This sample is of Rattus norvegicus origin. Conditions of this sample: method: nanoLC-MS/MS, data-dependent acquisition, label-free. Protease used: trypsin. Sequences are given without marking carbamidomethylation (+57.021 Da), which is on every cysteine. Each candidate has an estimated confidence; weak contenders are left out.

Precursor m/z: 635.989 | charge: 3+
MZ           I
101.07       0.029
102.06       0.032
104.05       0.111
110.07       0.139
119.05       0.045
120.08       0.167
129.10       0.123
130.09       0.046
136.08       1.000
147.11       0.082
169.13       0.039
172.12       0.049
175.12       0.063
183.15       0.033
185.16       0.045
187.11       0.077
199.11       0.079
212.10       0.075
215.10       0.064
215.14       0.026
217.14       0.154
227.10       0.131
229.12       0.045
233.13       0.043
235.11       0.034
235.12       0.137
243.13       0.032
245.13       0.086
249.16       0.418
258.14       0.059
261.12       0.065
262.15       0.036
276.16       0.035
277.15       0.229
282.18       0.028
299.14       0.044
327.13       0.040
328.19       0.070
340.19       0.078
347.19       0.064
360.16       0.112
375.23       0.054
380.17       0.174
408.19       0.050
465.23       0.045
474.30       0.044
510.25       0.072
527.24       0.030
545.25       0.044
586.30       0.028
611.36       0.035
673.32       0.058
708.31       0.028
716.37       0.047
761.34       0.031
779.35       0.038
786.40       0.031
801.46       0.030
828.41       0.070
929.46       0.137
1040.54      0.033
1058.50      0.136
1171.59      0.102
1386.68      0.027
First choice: YLMLDVLETGCHVLSR (near certain, 99%)
Intensity explained: 61%
From protein: Fetuin-B (Fetub, Q9QX79)
Residues: 86-101
Neutral mass: 1904.945 Da
Order taken from the database: Y1-L2, L4-V6, G10-C11
Matched peaks:
ion	m/z
imm Y	136.08
a2	249.16
b2	277.15
internal LM-CO	217.14
imm H	110.07
y8	929.46
y9	1058.50
internal MLD	360.16
imm M	104.05
y10	1171.59
internal LM	245.13
internal DV-CO	187.11
internal LDV	328.19
y7	828.41
internal DV	215.10
y1	175.12
y3	375.23
b3	408.19
y8++	465.23
internal LD	229.12
y4	474.30
y2	262.15
y5	611.36
internal LE	243.13
imm E	102.06
y10++	586.30
internal LE-CO	215.14